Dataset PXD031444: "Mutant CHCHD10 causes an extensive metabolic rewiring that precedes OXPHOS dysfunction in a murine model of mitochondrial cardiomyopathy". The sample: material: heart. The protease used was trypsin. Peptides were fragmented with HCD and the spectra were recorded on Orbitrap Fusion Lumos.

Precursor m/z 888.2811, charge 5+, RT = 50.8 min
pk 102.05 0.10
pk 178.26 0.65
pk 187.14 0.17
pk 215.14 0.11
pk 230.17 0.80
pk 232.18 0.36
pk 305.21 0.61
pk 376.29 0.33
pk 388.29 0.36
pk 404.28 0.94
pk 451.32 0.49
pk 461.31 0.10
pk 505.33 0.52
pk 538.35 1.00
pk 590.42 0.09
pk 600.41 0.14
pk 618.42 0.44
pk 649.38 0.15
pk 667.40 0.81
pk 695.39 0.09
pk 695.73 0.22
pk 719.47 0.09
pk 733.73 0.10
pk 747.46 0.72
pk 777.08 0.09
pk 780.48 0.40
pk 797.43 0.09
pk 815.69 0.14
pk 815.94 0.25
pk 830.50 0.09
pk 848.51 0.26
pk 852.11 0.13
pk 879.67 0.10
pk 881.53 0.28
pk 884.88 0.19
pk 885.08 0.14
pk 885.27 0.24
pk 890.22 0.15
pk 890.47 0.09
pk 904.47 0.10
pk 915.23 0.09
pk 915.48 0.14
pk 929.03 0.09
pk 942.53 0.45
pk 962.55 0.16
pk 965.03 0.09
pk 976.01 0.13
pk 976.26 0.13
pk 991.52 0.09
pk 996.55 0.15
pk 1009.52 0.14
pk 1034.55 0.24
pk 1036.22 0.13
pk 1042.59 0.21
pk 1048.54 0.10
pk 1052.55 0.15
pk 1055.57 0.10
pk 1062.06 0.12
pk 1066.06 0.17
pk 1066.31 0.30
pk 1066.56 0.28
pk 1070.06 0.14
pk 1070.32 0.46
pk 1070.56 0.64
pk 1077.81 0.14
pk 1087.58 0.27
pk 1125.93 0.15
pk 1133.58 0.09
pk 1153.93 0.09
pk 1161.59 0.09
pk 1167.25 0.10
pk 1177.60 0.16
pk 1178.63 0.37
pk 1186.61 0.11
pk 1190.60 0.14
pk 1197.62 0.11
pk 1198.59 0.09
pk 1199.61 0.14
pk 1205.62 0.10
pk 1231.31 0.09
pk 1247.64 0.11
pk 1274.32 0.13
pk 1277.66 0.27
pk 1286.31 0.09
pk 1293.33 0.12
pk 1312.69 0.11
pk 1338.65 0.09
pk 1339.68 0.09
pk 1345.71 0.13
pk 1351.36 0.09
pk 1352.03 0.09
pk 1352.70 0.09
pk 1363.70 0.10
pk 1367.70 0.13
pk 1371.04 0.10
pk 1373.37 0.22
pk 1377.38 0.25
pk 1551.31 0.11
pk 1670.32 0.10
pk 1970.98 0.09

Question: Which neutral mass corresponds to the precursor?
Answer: First m/z − 1.00728, then × 5: 4436.369 Da.

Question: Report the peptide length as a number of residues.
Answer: Its length is 27 residues.

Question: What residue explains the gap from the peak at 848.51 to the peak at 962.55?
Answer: The separation is 114.04, consistent with asparagine (N) at residue mass 114.04.

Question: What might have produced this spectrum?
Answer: [TMTpro]-VTLETNTDC[Carbamidomethyl]LK[TMTpro]PEEDRNK[TMTpro]ENQETLESK[TMTpro] (prob. 99%)

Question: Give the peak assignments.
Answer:
  102.05 E immonium
  187.14 internal TL-CO
  215.14 internal TL
  305.21 intact tag
  376.29 a1
  404.28 b1
  451.32 y1
  505.33 b2
  538.35 y2
  590.42 a3
  600.41 b3-H2O
  618.42 b3
  649.38 y3-H2O
  667.40 y3
  695.39 y12+++
  719.47 a4
  733.73 y13+++
  747.46 b4
  780.48 y4
  830.50 b5-H2O
  848.51 b5
  852.11 y16+++
  881.53 y5
  884.88 parent-NH3^5
  885.08 parent-NH3^5 13C
  885.27 parent-NH3^5 13C2
  942.53 b11++
  962.55 b6
  1042.59 y12++
  1055.57 b13++
  1161.59 b8-NH3
  1177.60 b15++
  1178.63 b8
  1277.66 y16++
  1312.69 b17++
  1338.65 b9
  1363.70 y9-H2O

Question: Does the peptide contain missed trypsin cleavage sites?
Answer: The count is 2, after R16 and K18.

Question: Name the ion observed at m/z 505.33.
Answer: m/z: 505.33 | Ion: b2 | Description: the first 2 residues (VT), charge 1+